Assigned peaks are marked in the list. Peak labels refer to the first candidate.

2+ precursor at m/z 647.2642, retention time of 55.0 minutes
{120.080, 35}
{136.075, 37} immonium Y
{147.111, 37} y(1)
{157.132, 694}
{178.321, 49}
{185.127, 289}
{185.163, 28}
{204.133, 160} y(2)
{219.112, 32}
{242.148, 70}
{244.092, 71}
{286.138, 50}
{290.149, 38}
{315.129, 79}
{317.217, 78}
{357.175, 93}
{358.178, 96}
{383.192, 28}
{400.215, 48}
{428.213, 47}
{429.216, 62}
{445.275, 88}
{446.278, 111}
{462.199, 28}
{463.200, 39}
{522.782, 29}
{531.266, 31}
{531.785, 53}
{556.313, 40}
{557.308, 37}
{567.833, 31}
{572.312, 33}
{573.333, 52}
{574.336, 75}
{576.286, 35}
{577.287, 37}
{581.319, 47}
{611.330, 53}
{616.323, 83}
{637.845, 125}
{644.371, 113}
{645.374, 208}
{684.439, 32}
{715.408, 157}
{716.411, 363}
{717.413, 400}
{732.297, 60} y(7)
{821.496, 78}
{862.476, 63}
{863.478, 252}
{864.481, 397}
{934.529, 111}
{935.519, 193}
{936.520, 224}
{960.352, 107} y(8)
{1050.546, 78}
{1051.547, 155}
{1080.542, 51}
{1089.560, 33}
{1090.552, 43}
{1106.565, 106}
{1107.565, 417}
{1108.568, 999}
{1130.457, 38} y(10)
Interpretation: YGIC(nem)GAN(deam)GC(nem)GK [weak]
Precursor neutral mass: 1292.514 Da

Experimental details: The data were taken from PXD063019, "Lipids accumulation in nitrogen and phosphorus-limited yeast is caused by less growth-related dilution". The study's record names Yarrowia lipolytica and Rhodotorula toruloides. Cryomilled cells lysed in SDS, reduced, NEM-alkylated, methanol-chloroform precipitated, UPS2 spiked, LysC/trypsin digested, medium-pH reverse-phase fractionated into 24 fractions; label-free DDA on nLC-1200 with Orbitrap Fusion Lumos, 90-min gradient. Experimental condition: strain: IFO0880; material: cells; method: label-free data-dependent acquisition, Orbitrap Fusion Lumos. Peptides were produced with trypsin as the protease. Fragmentation was carried out by HCD.